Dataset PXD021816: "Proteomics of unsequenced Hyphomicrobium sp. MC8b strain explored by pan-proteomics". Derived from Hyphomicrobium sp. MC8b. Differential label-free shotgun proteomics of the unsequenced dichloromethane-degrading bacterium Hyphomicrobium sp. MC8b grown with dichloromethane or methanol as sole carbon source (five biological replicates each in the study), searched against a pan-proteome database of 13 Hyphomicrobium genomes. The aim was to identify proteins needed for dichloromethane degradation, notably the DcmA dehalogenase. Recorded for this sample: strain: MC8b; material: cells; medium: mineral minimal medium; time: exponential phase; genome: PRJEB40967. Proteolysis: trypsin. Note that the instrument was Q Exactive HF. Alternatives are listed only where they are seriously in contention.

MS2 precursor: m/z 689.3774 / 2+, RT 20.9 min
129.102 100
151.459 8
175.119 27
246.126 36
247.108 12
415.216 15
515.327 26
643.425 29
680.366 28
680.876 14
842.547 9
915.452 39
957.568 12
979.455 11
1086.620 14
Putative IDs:
- QYEDAKKGLGLR, probability 99%
Precursor error: -0.7 ppm
Explained intensity: 42%
Backbone bonds with an ion: 6 of 11
Ion assignments: 175.12: y1; 515.33: y5; 643.43: y6; 680.37: parent-H2O++; 680.88: parent-NH3++; 842.55: y8; 957.57: y9; 1086.62: y10